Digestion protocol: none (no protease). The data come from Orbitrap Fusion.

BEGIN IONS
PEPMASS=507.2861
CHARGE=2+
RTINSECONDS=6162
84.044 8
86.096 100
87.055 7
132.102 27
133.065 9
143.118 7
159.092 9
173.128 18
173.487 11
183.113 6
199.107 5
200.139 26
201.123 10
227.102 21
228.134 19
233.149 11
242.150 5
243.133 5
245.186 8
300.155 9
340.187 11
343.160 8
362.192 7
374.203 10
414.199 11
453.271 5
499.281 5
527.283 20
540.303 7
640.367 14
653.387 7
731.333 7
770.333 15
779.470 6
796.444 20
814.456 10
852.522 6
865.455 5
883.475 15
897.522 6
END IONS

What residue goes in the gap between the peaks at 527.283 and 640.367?
They sit 113.084 apart, and that matches leucine or isoleucine (L/I) (residue mass 113.084).

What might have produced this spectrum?
NLDALLNQL - 99%

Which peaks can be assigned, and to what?
86.096 is imm. L/I; 132.102 is y1+; 200.139 is a2+; 527.283 is b5+; 228.134 is b2+; 640.367 is b6+; 414.199 is b4+; 374.203 is y3+; 300.155 is LDA internal; 84.044 is imm. Q-NH3; 343.160 is b3+; 87.055 is a1+; 243.133 is y2-NH3+; 242.150 is y2-H2O+
Likely interfering peptide: SLPEIIETL (2+, m/z 507.79): 201.123 is b2+; 233.149 is y2+; 362.192 is y3+; 540.303 is b5+; 653.387 is b6+; 814.456 is y7+; 883.475 is b8+